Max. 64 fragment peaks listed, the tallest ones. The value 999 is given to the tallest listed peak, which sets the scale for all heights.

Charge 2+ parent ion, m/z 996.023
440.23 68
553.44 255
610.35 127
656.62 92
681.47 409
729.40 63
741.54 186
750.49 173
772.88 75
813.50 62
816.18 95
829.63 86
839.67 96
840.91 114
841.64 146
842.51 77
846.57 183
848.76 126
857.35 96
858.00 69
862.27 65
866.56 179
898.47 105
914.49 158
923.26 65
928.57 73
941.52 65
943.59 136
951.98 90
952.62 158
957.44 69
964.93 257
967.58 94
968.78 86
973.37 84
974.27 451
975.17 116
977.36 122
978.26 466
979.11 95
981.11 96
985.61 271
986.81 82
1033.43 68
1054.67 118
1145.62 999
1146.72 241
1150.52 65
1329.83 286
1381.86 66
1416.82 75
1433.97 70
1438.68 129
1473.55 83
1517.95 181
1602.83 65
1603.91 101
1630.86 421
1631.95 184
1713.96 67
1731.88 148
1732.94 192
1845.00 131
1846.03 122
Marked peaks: y8 (846.57), y11 +GSC[+57.0215] (1150.52), y13 +AC[+57.0215] (1381.86), y14 +G (1438.68), b3 +[+57.0215]-LRL (440.23), b4 +L (553.44), b5 +G (610.35), b6 +A (681.47), b7 +C[+57.0215] (841.64), b8 +G (898.47), b9 +S (985.61), b10 +C[+57.0215] (1145.62), b12 +PS (1329.83), b13 +S (1416.82), b15 +TI (1630.86), b15++ (816.18), b16 +T (1731.88), b16++ (866.56), b17 +L (1845.00), b17++ (923.26), y8-NH3 (829.63), b9-H2O (967.58), b16-H2O (1713.96), a7 (813.50), a15 (1602.83), b7 M+1 (842.51), b10 M+1 (1146.72), b15 M+1 (1631.95), b16 M+1 (1732.94), b17 M+1 (1846.03)
Interpretation: [+57.0215]-LRLLGAC[+57.0215]GSC[+57.0215]PSSTITLK - moderate

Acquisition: The biological source of the sample is Bacillus subtilis subsp. subtilis str. 168. Recorded for this sample: strain: 168 trp+; material: cells; extract: Lys-C digest; method: LTQ Orbitrap Elite, CID. Fragmentation mode: CID. Low-resolution MS/MS; allow 0.5 m/z on fragment masses.